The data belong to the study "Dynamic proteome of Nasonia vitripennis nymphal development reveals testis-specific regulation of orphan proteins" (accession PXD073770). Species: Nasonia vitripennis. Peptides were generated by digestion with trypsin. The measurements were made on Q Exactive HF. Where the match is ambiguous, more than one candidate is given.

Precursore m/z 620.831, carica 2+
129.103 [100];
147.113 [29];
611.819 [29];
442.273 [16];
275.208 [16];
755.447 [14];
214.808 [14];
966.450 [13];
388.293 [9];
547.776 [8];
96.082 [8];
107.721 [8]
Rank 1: (ac)-AEDKHTEIKK
Conf.: 0.99
Also possible: none in contention
Formula: C53H89N15O19
Cleavages seen: 5 of 9
Taxon: Nasonia vitripennis
Neutral mass: 1239.647 Da
Annotated peaks: y1-H2O at 129.103, y1 at 147.113, y2 at 275.208, y3 at 388.293, y7 2+ at 442.273, b9 2+ at 547.776, p-H2O 2+ at 611.819, y6 at 755.447, b8 at 966.450